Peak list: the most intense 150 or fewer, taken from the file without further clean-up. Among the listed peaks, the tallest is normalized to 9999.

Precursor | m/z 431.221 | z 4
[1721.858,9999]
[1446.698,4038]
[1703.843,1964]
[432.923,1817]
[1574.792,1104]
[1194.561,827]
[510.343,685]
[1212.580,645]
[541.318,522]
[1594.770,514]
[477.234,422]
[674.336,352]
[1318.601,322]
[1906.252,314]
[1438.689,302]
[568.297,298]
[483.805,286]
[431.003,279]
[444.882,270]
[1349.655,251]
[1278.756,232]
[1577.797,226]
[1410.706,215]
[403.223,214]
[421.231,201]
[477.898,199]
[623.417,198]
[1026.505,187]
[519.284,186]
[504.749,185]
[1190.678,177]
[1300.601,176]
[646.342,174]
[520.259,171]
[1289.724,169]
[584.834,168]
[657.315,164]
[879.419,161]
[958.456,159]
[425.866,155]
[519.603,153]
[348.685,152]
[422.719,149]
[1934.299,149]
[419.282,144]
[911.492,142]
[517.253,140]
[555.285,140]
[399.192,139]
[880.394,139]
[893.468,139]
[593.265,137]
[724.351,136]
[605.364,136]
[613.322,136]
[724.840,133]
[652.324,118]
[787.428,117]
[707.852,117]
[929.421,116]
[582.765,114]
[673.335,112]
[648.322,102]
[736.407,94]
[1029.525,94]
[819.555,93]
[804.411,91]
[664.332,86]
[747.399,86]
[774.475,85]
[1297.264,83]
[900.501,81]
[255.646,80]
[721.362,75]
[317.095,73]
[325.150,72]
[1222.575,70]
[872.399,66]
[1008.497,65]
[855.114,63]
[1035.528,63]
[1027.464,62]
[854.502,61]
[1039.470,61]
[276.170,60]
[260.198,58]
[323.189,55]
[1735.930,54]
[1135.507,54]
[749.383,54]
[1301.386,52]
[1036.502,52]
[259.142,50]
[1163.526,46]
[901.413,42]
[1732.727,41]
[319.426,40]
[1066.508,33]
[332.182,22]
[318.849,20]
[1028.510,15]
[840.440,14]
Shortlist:
1. FKPHWDEK[hydroxyisobutyryl]FHHK 90%
Modified residues: hydroxyisobutyrylation on K8
Chemical formula: C83H112N22O19
From protein: Serpin H1 (Serpinh1, P19324)
Organism: Mus musculus
Specificity: one end was not made by the enzyme
Fragment assignments: 1721.858 is precursor | 1446.698 is y10 | 1574.792 is y11 | 1194.561 is y8-H2O | 1212.580 is y8 | 1438.689 is b10 | 568.297 is y4 | 1349.655 is y9 | 1410.706 is a10 | 403.223 is y3-H2O | 421.231 is y3 | 1026.505 is y7 | 504.749 is y7-H2O++ | 348.685 is b5++ | 893.468 is y6-H2O | 255.646 is b4++ | 1008.497 is y7-H2O | 276.170 is b2 | 259.142 is b2-NH3

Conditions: Species sampled: Mus musculus. The sample: material: kidney. The sample was digested using trypsin. Recorded on timsTOF Pro. Fragments with a clear isotope pattern were recalculated as singly charged ions.